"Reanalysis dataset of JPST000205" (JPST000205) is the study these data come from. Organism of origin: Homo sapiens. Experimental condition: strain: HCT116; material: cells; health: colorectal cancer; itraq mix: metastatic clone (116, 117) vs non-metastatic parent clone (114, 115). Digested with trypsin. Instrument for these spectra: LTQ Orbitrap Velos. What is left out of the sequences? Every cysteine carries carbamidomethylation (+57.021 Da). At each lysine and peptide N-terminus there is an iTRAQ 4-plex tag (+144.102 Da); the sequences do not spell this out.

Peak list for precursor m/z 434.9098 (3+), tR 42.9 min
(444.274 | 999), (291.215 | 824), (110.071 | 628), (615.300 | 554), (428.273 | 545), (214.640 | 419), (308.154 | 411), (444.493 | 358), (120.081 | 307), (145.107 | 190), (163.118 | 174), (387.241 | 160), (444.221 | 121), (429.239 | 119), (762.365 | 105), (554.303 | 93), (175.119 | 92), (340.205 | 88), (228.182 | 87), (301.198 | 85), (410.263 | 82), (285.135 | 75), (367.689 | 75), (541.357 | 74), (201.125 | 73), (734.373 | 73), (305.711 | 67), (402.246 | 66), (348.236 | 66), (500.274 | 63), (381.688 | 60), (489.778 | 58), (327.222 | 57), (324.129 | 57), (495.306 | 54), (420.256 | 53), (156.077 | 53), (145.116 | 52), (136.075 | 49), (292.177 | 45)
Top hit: FHADFIHK
Certainty: 0.99
Molecular formula: C57[13C]6H91N15[15N]2O13
Monoisotopic mass: 1301.7124 Da
Bonds covered: 7 of 7
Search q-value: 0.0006
Measured neutral mass: 1301.708 Da
Order not shown by the fragments: none
Assigned peaks:
(444.274 | 999) none, (291.215 | 824) y1, (110.071 | 628) imm. H, (615.300 | 554) b4, (428.273 | 545) y2, (214.640 | 419) y2++, (308.154 | 411) b4++, (444.493 | 358) none, (120.081 | 307) imm. F, (145.107 | 190) intact tag, (163.118 | 174) none, (387.241 | 160) none, (444.221 | 121) none, (429.239 | 119) b2, (762.365 | 105) b5, (554.303 | 93) none, (175.119 | 92) none, (340.205 | 88) none, (228.182 | 87) none, (301.198 | 85) none, (410.263 | 82) y2-H2O, (285.135 | 75) none, (367.689 | 75) none, (541.357 | 74) y3, (201.125 | 73) none, (734.373 | 73) a5, (305.711 | 67) none, (402.246 | 66) none, (348.236 | 66) none, (500.274 | 63) b3, (381.688 | 60) b5++, (489.778 | 58) none, (327.222 | 57) none, (324.129 | 57) internal HAD, (495.306 | 54) none, (420.256 | 53) none, (156.077 | 53) none, (145.116 | 52) none, (136.075 | 49) none, (292.177 | 45) b1